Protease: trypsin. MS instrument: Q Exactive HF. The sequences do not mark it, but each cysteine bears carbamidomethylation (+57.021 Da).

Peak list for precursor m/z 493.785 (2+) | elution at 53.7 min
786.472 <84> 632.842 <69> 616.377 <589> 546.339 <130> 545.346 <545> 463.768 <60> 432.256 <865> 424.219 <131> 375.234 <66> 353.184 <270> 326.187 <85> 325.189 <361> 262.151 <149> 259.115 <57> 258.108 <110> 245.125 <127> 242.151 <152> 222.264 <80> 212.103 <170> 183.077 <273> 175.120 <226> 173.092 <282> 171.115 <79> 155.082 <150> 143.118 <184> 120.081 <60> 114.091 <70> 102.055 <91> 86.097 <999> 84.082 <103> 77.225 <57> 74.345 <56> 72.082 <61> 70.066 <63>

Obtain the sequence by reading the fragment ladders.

Converting the precursor at m/z 493.785 (2+) to neutral mass gives 985.555 Da.

y ladder, read from the C-terminal end, beginning with water plus a proton (19.018):
y1 175.120: +156.102 = R
y2 262.151: +87.031 = S
y3 375.234: +113.083 = L/I
y4 432.256: +57.022 = G
y5 545.346: +113.090 = L/I
y6 616.377: +71.031 = A
Last y -> MH+ (whole peptide): 370.19 = residues not identified by this step

The steps fix <370.19>ALGLSR, where a mass stands for residues that they leave open. Leu and Ile weigh the same, so both are written L.

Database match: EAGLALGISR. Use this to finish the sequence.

The gap of 370.19 is EAGL, calculated 370.185.
Calculated mass 985.556 Da; observed 985.555 Da.

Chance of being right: 0.99
Assignments: 86.097: Imm-L/I; 102.055: a(1); 173.092: a(2); 175.120: y(1); 183.077: b(2)-H2O; 242.151: internal AGL; 245.125: y(2)-NH3; 258.108: b(3); 262.151: y(2); 353.184: b(4)-H2O; 375.234: y(3); 424.219: b(5)-H2O; 432.256: y(4); 545.346: y(5); 616.377: y(6)